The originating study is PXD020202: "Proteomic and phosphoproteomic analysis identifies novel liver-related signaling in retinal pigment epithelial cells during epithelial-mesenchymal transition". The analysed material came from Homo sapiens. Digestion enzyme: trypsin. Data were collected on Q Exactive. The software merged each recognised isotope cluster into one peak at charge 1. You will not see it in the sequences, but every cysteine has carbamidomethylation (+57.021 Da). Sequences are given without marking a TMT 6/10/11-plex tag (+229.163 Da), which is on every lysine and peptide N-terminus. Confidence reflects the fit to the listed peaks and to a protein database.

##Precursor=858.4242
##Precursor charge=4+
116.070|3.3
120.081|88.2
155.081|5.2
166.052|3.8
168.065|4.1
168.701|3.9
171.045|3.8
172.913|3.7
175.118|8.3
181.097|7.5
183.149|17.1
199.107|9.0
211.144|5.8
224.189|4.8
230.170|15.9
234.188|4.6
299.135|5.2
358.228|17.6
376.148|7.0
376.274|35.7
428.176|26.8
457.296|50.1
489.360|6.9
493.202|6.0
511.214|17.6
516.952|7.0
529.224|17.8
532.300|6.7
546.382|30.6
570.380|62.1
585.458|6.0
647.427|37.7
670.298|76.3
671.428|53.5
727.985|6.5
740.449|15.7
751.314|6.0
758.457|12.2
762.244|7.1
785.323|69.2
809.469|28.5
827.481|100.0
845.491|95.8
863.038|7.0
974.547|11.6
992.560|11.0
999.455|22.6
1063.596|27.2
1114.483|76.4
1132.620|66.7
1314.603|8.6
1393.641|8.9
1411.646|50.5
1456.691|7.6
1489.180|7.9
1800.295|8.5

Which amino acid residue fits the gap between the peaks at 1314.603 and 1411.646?
Measured gap 97.043 versus residue mass 97.053: a match to proline (P).

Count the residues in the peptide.
30 residues in total.

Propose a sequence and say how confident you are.
QVLTSSFASMPLPGSGETPTVDTIDSYMNR
Reliability: confident

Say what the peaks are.
827.481 b6-18, 845.491 b6, 120.081 immonium F, 1114.483 y9, 670.298 y5, 785.323 y6, 1132.620 b9-18, 570.380 b3, 671.428 b4, 1411.646 y12, 457.296 b2, 1063.596 b8, 428.176 int PGSGE, 999.455 y8, 529.224 int PGSGET, 358.228 b1, 183.149 int PL-28, 230.170 whole tag, 740.449 b5-18, 758.457 b5, 974.547 b7-18, 992.560 b7, 199.107 int TP, 1393.641 y12-18, 1314.603 y11, 175.118 y1, 181.097 int TP-18, 211.144 int PL, 299.135 int PGSG, 155.081 int PG

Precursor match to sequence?
m/z (calc) = 858.4232; error = +1.2 ppm.

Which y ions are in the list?
y1, y5, y6, y8, y9, y11 and y12.